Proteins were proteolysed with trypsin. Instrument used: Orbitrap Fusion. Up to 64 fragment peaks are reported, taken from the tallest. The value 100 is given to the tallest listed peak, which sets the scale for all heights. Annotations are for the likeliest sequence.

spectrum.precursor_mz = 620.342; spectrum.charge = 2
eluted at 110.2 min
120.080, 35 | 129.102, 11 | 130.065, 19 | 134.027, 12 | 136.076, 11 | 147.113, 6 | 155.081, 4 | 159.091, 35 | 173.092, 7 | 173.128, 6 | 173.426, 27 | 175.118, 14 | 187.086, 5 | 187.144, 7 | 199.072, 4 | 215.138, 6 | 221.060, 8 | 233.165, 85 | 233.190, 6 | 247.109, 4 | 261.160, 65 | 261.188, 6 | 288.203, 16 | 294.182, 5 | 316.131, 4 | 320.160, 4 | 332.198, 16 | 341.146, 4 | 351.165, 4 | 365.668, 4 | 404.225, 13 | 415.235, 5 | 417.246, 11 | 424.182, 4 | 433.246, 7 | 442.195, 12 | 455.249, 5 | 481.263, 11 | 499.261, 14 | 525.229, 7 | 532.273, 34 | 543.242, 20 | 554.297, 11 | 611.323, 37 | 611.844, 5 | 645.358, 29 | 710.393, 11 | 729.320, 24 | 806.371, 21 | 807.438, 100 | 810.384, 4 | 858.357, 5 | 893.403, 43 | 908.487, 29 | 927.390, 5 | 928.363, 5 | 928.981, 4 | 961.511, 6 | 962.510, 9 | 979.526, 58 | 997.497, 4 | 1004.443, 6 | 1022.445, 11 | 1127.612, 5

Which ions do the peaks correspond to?
807.438: y7, 233.165: a2, 261.160: b2, 979.526: y9, 611.323: y5, 120.080: immonium F, 908.487: y8, 332.198: b3, 404.225: y7(2+), 710.393: y6, 554.297: y4, 136.076: immonium Y, 481.263: y9-H2O(2+), 129.102: y1-H2O, 962.510: y9-NH3, 433.246: b4, 173.092: int(AT), 147.113: y1, 961.511: y9-H2O, 294.182: y2, 415.235: b4-H2O, 320.160: int(FAT), 155.081: int(GP)

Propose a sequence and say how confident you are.
1) LFATPVGPYFK, 99%

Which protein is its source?
branched-chain-amino-acid transaminase (ilvE, C0CTX8, [Clostridium] asparagiforme), residues 154 to 164.

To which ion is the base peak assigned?
At m/z 807.438 the ion is y7, which denotes the last 7 residues (PVGPYFK), charge 1+.

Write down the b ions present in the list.
b2, b3 and b4.

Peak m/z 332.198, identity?
mz=332.198; ion=b3; description=the first 3 residues (LFA), charge 1+